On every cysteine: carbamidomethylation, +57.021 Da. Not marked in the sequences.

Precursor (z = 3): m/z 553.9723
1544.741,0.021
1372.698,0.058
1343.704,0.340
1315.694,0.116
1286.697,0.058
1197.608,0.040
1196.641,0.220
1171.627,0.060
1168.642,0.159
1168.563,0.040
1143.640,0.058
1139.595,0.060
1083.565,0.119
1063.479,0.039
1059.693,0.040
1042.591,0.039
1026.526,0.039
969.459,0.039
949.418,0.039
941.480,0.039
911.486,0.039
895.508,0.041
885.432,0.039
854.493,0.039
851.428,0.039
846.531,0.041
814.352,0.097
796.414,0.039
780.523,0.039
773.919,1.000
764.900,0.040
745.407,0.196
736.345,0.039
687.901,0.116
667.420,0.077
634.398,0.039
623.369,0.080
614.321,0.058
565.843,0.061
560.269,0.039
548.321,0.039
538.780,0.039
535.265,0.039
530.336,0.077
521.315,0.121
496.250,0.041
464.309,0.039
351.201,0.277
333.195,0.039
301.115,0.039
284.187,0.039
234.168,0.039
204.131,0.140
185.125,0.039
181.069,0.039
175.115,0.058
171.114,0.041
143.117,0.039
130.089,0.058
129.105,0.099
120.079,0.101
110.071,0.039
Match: IGDEDAGRIVIGLFGK - near certain, 99%
Mods: none | Molecular formula: C74H122N20O23 | Theoretical neutral mass: 1658.8992 Da | Error: -2.5 ppm | Share of listed intensity explained: 55% | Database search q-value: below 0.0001 | Observed mass: 1658.895 Da
Peak identities: y2 = 204.131, y3 = 351.201, y5 = 521.315, y6 = 634.398, y8 = 846.531, y10^2 = 530.336, y12^2 = 623.369, y13^2 = 687.901, y14^2 = 745.407, y15^2 = 773.919, b2 = 171.114, b10 = 1026.526, b11 = 1139.595, b12 = 1196.641, y1-NH3 = 130.089, y3-H2O = 333.195, y15-H2O^2 = 764.900, a2 = 143.117, a12 = 1168.642, imm(F) = 120.079

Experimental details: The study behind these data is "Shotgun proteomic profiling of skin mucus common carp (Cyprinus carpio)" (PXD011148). This one is from Cyprinus carpio. The sample: material: skin mucus; treatment: non-exposed control; group: non-exposed control. The enzyme used for digestion was trypsin. The spectra were recorded on TripleTOF 5600.